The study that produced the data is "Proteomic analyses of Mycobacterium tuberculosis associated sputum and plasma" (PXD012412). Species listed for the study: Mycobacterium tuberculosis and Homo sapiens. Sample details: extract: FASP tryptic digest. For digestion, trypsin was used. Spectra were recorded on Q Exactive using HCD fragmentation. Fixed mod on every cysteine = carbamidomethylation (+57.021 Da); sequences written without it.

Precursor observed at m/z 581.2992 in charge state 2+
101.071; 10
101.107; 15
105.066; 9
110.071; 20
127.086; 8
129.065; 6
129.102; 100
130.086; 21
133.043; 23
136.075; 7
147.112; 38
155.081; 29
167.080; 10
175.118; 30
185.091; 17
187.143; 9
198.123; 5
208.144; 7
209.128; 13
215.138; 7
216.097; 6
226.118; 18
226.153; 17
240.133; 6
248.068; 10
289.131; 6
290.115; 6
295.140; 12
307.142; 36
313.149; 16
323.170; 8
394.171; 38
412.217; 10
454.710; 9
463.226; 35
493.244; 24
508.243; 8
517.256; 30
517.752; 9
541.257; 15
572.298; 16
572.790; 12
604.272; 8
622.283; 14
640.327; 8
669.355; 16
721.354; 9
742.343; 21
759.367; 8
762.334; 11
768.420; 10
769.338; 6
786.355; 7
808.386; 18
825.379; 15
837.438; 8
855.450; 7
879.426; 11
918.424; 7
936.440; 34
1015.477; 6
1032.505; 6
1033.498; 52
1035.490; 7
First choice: Q[+0.9840]PGASVKVSCK (0.35)
Neutral mass: 1160.584 Da
Peak assignments: {"y_1": 147.112, "y_2": 307.142, "y_3": 394.171, "y_4": 493.244, "b_6": 541.257, "b_7": 669.355, "b_8": 768.420, "b_9": 855.450, "b_10": 1015.477, "b_10(2+)": 508.243, "y_1-H2O": 129.102, "y_1-NH3": 130.086, "y_2-H2O": 289.131, "y_2-NH3": 290.115, "b_9-H2O": 837.438, "parent-H2O(2+)": 572.298, "parent-NH3(2+)": 572.790, "internal GAS": 216.097, "internal PGA": 226.118, "internal PGAS": 313.149, "internal PGASV": 412.217, "imm. K": 101.107, "imm. C(cam)": 133.043}